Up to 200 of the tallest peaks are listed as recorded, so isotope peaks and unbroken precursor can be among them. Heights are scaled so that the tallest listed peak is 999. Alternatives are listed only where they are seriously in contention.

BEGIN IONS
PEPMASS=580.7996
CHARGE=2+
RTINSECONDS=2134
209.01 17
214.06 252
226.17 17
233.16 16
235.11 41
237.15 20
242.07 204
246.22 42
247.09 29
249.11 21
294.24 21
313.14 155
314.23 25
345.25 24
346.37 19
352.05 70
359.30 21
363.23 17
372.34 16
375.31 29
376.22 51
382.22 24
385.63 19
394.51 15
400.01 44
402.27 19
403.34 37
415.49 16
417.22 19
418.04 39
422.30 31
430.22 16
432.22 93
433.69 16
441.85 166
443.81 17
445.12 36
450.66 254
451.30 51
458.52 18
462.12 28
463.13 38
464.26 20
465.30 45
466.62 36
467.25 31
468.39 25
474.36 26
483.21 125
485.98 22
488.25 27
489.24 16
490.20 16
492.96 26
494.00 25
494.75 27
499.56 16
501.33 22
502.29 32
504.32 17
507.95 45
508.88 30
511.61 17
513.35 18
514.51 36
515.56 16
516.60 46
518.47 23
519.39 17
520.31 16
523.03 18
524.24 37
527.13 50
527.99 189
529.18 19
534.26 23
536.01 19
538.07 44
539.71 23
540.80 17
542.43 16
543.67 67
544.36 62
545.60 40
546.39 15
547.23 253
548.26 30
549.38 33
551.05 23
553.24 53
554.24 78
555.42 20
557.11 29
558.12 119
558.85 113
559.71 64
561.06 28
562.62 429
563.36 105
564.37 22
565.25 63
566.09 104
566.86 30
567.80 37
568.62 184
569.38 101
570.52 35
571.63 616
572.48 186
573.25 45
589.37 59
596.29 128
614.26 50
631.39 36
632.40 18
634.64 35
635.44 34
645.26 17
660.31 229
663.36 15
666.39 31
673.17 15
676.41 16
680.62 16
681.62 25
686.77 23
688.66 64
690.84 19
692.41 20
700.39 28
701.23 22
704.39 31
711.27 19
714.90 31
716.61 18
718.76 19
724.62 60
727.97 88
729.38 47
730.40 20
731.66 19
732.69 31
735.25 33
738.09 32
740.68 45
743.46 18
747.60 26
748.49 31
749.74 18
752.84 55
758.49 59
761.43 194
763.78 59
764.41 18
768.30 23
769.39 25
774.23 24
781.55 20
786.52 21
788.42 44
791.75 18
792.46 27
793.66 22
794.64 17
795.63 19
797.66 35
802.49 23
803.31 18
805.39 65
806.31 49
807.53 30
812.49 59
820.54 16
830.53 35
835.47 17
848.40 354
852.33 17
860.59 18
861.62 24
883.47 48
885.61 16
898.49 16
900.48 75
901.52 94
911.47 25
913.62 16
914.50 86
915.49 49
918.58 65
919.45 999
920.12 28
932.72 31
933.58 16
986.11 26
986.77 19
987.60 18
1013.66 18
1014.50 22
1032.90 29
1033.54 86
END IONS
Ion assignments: y2 at 246.22; y4 at 432.22; y5 at 547.23; y6 at 660.31; y7 at 761.43; y8 at 848.40; y9 at 919.45; b2 at 242.07; b3 at 313.14; b5 at 501.33; b6 at 614.26; b7 at 729.38; y9-H2O at 901.52; y10-H2O at 1014.50; b4-H2O at 382.22; b5-H2O at 483.21; b6-H2O at 596.29; a2 at 214.06; prec-H2O^2 at 571.63; y5+i at 548.26; b7+i at 730.40
Candidate: [+57.0215]-AIASTIDGEAR
Confidence: moderate, 75%
Neutral mass: 1159.585 Da

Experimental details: Biological source: Staphylococcus aureus subsp. aureus str. Newman. Recorded for this sample: strain: Newman; material: cells; medium: chemically defined medium without methionine; treatment: methionine addition after methionine deprivation; dose: 10 mM methionine; time: 60 min after methionine addition; method: Orbitrap Elite, label-free. Digestion was done with trypsin. How were the ions fragmented? By CID. MS2 resolution: low (0.5 m/z tolerance).